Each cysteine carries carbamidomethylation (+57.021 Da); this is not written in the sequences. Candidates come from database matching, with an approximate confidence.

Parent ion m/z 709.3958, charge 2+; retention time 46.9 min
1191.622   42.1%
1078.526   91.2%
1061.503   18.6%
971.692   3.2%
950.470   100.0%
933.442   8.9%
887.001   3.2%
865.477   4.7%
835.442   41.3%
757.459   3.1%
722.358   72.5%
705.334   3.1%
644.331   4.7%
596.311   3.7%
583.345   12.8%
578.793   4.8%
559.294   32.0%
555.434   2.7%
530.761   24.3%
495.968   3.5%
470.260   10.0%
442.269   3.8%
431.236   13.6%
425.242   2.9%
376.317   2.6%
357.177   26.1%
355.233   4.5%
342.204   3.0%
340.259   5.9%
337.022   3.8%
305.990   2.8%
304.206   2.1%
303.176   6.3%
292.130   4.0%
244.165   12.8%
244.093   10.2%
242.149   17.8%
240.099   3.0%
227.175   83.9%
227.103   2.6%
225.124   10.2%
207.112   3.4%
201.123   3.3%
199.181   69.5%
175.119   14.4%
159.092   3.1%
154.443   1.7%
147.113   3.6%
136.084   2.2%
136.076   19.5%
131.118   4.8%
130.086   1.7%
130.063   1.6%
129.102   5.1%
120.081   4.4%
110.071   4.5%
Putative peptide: LLIQDIYQQQR
Posterior probability: 99%
Modified residues: none; Chemical formula: C63H104N18O19; Mass error: +3.2 ppm; Cleavages seen: 9 of 10; Measured neutral mass: 1416.777 Da
Identified fragments: 136.076 [Y immonium] | 175.119 [y1] | 199.181 [a2] | 227.175 [b2] | 242.149 [internal IQ] | 244.093 [internal QD] | 292.130 [internal YQ] | 303.176 [y2] | 340.259 [b3] | 355.233 [internal LIQ] | 357.177 [internal IQD] | 431.236 [y3] | 470.260 [internal LIQD] | 530.761 [y8-H2O++] | 559.294 [y4] | 583.345 [b5] | 596.311 [y9++] | 705.334 [y5-NH3] | 722.358 [y5] | 835.442 [y6] | 933.442 [y7-NH3] | 950.470 [y7] | 1061.503 [y8-NH3] | 1078.526 [y8] | 1191.622 [y9]

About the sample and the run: The sample originates from Homo sapiens. The fragmentation method was HCD.